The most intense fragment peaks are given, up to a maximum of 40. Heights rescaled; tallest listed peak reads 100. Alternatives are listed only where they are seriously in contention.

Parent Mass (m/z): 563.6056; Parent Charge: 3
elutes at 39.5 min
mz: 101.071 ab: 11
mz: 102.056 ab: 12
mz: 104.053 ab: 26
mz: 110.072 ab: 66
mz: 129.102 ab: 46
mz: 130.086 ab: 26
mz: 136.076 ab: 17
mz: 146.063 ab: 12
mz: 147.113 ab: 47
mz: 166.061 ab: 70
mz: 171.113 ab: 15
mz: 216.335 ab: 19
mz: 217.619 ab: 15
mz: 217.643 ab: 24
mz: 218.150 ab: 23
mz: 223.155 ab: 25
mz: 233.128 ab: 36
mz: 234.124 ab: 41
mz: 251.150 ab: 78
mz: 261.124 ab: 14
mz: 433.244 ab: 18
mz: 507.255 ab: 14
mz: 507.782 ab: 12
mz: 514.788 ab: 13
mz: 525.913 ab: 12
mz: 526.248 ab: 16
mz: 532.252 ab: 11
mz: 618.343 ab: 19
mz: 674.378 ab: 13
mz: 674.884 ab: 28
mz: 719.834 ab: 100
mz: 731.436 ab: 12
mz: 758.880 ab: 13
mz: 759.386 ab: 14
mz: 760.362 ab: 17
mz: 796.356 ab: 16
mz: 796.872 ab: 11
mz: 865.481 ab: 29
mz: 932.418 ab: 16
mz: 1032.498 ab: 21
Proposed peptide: IHPRYDLDGDASMAK
Estimated probability: 90%
Molecular formula: C72H113N21O24S; Monoisotopic mass: 1687.7988 Da; Share of listed intensity explained: 51%; Bonds covered: 5 of 14; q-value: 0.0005; From protein: Serine/threonine-protein kinase TBK1 (Tbk1, Q9WUN2); Protein positions: 402-416; Precursor neutral mass: 1687.795 Da; Order not fixed by the main ion series: P3-D10, A11-M13
Assigned peaks: imm M 104.053, imm H 110.072, y1-H2O 129.102, y1-NH3 130.086, imm Y 136.076, y1 147.113, y2 218.150, a2 223.155, b2 251.150, y5 507.255, y14³⁺ 525.913, y14³⁺ 13C 526.248, internal-PRYD 532.252, y13²⁺ 719.834, internal-PRYDLD 760.362

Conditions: Organism: Mus musculus. The sample: strain: C57BL/10J; extract: SDS lysate, MED FASP LysC and trypsin digest. The digestion used trypsin. Acquired on Q Exactive HF with HCD.